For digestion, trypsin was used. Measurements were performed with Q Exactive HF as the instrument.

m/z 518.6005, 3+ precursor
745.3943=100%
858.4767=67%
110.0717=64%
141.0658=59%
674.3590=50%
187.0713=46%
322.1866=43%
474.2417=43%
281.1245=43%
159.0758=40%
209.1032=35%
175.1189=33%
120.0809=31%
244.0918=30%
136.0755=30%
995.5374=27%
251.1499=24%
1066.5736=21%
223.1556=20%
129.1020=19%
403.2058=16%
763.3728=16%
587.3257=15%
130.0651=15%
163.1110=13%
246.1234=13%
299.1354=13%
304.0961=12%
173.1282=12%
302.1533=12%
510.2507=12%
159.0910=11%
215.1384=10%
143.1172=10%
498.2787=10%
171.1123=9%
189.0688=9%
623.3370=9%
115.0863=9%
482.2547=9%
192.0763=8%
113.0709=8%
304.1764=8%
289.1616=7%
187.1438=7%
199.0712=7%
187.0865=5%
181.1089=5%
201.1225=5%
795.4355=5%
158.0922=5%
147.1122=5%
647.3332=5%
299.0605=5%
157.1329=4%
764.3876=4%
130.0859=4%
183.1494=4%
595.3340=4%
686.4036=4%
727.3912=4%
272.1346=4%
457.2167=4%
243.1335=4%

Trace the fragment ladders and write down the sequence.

Precursor m/z 518.6005 at 3+ works out to 1552.780 Da neutral mass.

Here is the y series, read from the C-terminus and starting from water plus a proton (19.018):
y1 175.1189: +156.1011 = R
y2 289.1616: +114.0427 = N
y3 403.2058: +114.0442 = N
y4 474.2417: +71.0359 = A
y5 587.3257: +113.0840 = L/I
y6 674.3590: +87.0333 = S
y7 745.3943: +71.0353 = A
y8 858.4767: +113.0824 = L/I
y9 995.5374: +137.0607 = H
y10 1066.5736: +71.0362 = A
The gap from the last y ion to the whole peptide (MH+) is 487.21, which corresponds to a gap that this step does not resolve

The b ladder begins at 1.007 (a proton) and is read from the N-terminus:
b ion 187.0713: +186.0640 = a gap that fits W, or A + D, or E + G (order open)
b ion 244.0918: +57.0205 = G

Joining the ladders at b 244.0918 and y 1066.5736: 244.13 = a gap that fits F + P, or L/I + M (order open)

Combined: {186.0640}G{244.13}AHLASLANNR. These steps give only the mass of each gap. L stands for leucine or isoleucine, which have the same mass.

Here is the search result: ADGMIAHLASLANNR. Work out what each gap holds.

186.0640 Da is AD, whose residues add up to 186.064.
244.13 Da is MI, whose residues add up to 244.125.
Calculated mass 1552.778 Da; observed 1552.780 Da.

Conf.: 99%
Interpreted peaks: Imm-H (110.07), y1-NH3 (158.09), a2 (159.08), internal-SL-CO (173.13), y1 (175.12), internal-AH-CO (181.11), b2 (187.07), internal-GM (189.07), internal-SL (201.12), internal-AH (209.10), internal-HL-CO (223.16), b3 (244.09), internal-HL (251.15), y2-NH3 (272.13), y2 (289.16), internal-GMI (302.15), internal-DGM (304.10), internal-IAH (322.19), y3 (403.21), y4-NH3 (457.22), y4 (474.24), y5 (587.33), y6 (674.36), y7-H2O (727.39), y7 (745.39), y8 (858.48), y9 (995.54), y10 (1066.57)